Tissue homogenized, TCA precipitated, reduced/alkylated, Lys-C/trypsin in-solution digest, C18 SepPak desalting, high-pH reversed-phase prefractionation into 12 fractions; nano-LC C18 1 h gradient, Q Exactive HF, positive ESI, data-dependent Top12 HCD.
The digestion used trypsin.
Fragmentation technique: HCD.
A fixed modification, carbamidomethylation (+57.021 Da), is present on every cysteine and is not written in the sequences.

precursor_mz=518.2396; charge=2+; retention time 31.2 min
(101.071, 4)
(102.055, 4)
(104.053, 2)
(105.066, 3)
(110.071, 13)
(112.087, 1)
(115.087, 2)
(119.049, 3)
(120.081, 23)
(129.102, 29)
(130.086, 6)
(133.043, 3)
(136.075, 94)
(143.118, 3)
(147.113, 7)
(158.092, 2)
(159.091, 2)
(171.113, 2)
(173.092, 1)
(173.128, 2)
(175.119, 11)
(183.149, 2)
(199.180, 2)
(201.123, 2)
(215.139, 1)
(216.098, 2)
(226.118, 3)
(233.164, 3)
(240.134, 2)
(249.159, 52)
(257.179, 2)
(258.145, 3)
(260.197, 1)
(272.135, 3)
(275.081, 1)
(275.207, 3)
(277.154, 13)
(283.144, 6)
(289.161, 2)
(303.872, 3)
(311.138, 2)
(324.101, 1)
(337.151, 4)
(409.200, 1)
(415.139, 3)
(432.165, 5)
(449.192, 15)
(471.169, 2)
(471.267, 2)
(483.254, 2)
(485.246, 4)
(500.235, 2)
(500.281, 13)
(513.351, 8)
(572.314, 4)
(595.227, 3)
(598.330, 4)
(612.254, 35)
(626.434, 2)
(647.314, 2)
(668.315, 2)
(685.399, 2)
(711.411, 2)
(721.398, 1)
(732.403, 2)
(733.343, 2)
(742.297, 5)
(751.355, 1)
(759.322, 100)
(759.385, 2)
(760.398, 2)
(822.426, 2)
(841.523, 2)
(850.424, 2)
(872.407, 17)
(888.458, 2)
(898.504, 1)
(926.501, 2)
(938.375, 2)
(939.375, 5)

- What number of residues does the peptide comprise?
  7 residues long.

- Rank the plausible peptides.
  YLFYCNR (prob. 0.99)

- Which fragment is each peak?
  175.12 (y1), 289.16 (y2), 449.19 (y3), 612.25 (y4), 759.32 (y5), 872.41 (y6), 277.15 (b2), 158.09 (y1-NH3), 272.14 (y2-NH3), 432.17 (y3-NH3), 595.23 (y4-NH3), 742.30 (y5-NH3), 249.16 (a2), 275.08 (internal CN), 283.14 (internal FY-CO), 311.14 (internal FY), 324.10 (internal YC), 471.17 (internal FYC), 112.09 (Imm-R-NH3), 120.08 (Imm-F), 133.04 (Imm-C(cam)), 136.08 (Imm-Y)

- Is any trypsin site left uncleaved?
  No, none.

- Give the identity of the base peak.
  The annotation at m/z 759.322 is y5, which stands for the last 5 residues (FYCNR), charge 1+.

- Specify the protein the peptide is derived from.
  E3 ubiquitin-protein ligase ARIH1 (ARIH1, Q9Y4X5), residues 414 to 420.

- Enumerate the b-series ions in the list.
  b2.